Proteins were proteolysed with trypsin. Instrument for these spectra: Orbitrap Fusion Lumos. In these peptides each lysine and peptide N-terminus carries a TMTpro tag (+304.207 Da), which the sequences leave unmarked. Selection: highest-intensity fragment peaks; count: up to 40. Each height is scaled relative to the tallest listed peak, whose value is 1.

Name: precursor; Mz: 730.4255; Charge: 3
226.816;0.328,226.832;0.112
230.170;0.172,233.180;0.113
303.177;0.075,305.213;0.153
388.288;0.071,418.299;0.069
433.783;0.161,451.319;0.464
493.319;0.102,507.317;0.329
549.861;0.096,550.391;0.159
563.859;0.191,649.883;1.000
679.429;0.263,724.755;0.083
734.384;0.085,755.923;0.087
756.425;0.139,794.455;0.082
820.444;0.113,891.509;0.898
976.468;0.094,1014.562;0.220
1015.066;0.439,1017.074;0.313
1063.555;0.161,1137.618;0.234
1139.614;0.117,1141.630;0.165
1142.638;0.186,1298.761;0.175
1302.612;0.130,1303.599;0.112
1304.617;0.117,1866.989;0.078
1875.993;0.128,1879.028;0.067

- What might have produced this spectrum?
  KEFIGDPDEVK
Reliability: 0.99

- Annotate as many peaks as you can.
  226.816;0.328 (?),226.832;0.112 (?)
230.170;0.172 (?),233.180;0.113 (?)
303.177;0.075 (?),305.213;0.153 (tag ion)
388.288;0.071 (?),418.299;0.069 (?)
433.783;0.161 (b2++),451.319;0.464 (y1+)
493.319;0.102 (?),507.317;0.329 (b3++)
549.861;0.096 (?),550.391;0.159 (y2+)
563.859;0.191 (b4++),649.883;1.000 (b6++)
679.429;0.263 (y3+),724.755;0.083 (p-NH3+++)
734.384;0.085 (?),755.923;0.087 (b8++)
756.425;0.139 (b8++ iso1),794.455;0.082 (y4+)
820.444;0.113 (b9++),891.509;0.898 (y5+)
976.468;0.094 (?),1014.562;0.220 (?)
1015.066;0.439 (?),1017.074;0.313 (?)
1063.555;0.161 (y7+),1137.618;0.234 (?)
1139.614;0.117 (?),1141.630;0.165 (?)
1142.638;0.186 (?),1298.761;0.175 (b6+)
1302.612;0.130 (?),1303.599;0.112 (?)
1304.617;0.117 (?),1866.989;0.078 (?)
1875.993;0.128 (?),1879.028;0.067 (?)